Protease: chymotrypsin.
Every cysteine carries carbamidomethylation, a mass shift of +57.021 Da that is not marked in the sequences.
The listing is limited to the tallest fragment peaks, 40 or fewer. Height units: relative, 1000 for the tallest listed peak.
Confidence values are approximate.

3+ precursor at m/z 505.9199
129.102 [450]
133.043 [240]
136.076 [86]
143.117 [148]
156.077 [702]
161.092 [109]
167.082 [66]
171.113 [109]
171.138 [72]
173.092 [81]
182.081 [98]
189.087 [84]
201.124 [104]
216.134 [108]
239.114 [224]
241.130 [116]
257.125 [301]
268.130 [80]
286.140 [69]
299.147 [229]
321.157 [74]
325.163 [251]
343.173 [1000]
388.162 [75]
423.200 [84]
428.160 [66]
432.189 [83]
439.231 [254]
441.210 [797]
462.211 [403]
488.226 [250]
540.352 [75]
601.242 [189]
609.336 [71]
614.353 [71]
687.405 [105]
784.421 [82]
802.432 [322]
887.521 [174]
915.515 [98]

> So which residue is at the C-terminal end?
Histidine, written H.

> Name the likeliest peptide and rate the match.
TSKKLEDICPSTH
Confidence: high

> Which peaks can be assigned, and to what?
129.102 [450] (n/a)
133.043 [240] (immonium C(cam))
136.076 [86] (n/a)
143.117 [148] (n/a)
156.077 [702] (y1)
161.092 [109] (a2)
167.082 [66] (n/a)
171.113 [109] (n/a)
171.138 [72] (n/a)
173.092 [81] (n/a)
182.081 [98] (n/a)
189.087 [84] (b2)
201.124 [104] (n/a)
216.134 [108] (n/a)
239.114 [224] (y2-H2O)
241.130 [116] (n/a)
257.125 [301] (y2)
268.130 [80] (internal PST-H2O)
286.140 [69] (internal PST)
299.147 [229] (n/a)
321.157 [74] (n/a)
325.163 [251] (n/a)
343.173 [1000] (n/a)
388.162 [75] (n/a)
423.200 [84] (y4-H2O)
428.160 [66] (n/a)
432.189 [83] (n/a)
439.231 [254] (n/a)
441.210 [797] (y4)
462.211 [403] (n/a)
488.226 [250] (n/a)
540.352 [75] (b5-H2O)
601.242 [189] (y5)
609.336 [71] (n/a)
614.353 [71] (n/a)
687.405 [105] (b6)
784.421 [82] (b7-H2O)
802.432 [322] (b7)
887.521 [174] (a8)
915.515 [98] (b8)

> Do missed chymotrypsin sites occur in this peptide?
1, C-terminal to L5.

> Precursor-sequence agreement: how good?
Calculated m/z: 505.9206; error: -1.3 ppm.

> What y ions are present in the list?
y1, y2, y4 and y5.

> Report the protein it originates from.
Eukaryotic translation initiation factor 5A-2 (iff-2, Q20751), residues 69 to 81.